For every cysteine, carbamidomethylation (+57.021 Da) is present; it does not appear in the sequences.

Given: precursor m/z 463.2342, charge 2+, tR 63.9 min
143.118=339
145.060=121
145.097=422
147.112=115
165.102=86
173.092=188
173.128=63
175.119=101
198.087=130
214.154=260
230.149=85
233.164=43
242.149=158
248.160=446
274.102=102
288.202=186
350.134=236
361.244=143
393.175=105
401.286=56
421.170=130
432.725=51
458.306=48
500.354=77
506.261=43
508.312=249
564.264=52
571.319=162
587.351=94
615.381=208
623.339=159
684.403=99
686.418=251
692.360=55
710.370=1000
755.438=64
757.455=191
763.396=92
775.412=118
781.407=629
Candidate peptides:
1) [Carbamyl]-TASDFITK (0.99)
Mods: carbamylation on the N-terminus
Explained intensity: 52%
Bond coverage: 7 of 7
Source protein: Gelsolin (GSN, P06396)
Residues: 361-368
Species: Homo sapiens
Precursor neutral mass: 924.454 Da
Fragment assignments: b(1) at 145.06, y(1) at 147.11, b(2)-H2O at 198.09, y(2)-H2O at 230.15, y(2) at 248.16, internal ASD at 274.10, internal SDF at 350.13, y(3) at 361.24, internal ASDF at 421.17, y(4) at 508.31, y(5) at 623.34, y(6)-H2O at 692.36, y(6) at 710.37, y(7)-H2O at 763.40, y(7) at 781.41

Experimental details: The analysed material came from Homo sapiens. The sample: strain: NB4; material: cells; medium: RPMI-1640; method: label-free nanoLC-MS/MS, Q Exactive, Top10 HCD. Proteins were subjected to digestion with trypsin. Note that fragmentation was by HCD.